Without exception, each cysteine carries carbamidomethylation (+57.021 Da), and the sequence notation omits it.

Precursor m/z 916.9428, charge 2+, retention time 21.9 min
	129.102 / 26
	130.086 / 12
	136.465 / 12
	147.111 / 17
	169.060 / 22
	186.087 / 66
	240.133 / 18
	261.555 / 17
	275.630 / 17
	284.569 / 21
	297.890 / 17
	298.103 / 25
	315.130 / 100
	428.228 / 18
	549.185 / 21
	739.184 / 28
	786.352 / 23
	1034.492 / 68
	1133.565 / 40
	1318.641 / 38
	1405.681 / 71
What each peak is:
mz,ion
147.111,y1 +K
1034.492,y10
1133.565,y11 +V
1318.641,y13 +GQ
1405.681,y14 +S
186.087,b2 +AN
315.130,b3 +E
129.102,y1-H2O
130.086,y1-NH3
169.060,b2-NH3
298.103,b3-NH3
Interpretation: ANELSGQVSGEH[+15.9949]GIGYAK, 30%
Measured neutral mass: 1831.871 Da

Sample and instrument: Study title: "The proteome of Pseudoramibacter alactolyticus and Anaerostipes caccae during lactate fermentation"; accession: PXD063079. Species in the dataset: Anaerostipes caccae and Pseudoramibacter alactolyticus. Proteomics of the chain-elongating bacteria Pseudoramibacter alactolyticus and Anaerostipes caccae grown on lactate with added acetate. For P. alactolyticus, the effect of leaving out acetate on the soluble proteome was also tested by comparing cultures grown on lactate with and without acetate. Recorded for this sample: material: cells; time: mid-exponential phase. Protease: trypsin. MS instrument: Q Exactive | fragmentation: HCD.